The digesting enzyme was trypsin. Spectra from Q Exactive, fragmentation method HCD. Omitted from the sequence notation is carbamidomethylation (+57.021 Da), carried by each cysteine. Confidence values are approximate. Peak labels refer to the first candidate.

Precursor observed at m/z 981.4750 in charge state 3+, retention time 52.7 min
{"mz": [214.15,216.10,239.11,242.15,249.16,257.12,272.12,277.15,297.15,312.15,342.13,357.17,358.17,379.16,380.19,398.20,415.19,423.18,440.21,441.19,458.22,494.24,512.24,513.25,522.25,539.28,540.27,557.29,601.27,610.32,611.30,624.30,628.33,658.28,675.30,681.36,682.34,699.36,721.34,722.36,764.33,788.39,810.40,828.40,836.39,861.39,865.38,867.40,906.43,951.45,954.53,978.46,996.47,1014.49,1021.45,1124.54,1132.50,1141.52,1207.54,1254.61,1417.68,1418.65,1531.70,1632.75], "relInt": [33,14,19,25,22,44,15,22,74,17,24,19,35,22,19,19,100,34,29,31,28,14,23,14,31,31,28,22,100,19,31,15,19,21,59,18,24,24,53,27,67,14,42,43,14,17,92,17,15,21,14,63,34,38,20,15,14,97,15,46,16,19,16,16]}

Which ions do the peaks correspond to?
y2 +TH at 257.12, y3 +T at 358.17, y4 +G at 415.19, y5 +W at 601.27, y6 +Y at 764.33, y7 +T at 865.38, y8 +L at 978.46, y9 +Y at 1141.52, y10 +L at 1254.61, y11 +Y at 1417.68, y12 +N at 1531.70, y13 +T at 1632.75, b2 +QI at 242.15, b3 +D at 357.17, b4 +T at 458.22, b5 +V at 557.29, b6 +A at 628.33, b7 +A at 699.36, b8 +E at 828.40, b9 +W at 1014.49, y2-H2O at 239.11, b4-H2O at 440.21, b4-NH3 at 441.19, b5-H2O at 539.28, b5-NH3 at 540.27, b6-H2O at 610.32, b6-NH3 at 611.30, b7-H2O at 681.36, b7-NH3 at 682.34, b8-H2O at 810.40, b9-H2O at 996.47, a2 at 214.15, internal-TN at 216.10, internal-YL-CO at 249.16, internal-AAE at 272.12, internal-YL at 277.15, internal-PAQ at 297.15, internal-TNY at 379.16, internal-PAQT at 398.20, internal-PAQTN at 512.24, internal-PAQTNY at 675.30

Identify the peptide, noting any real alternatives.
* QIDTVAAEWPAQTNYLYLTYWGTTH (near certain, 99%)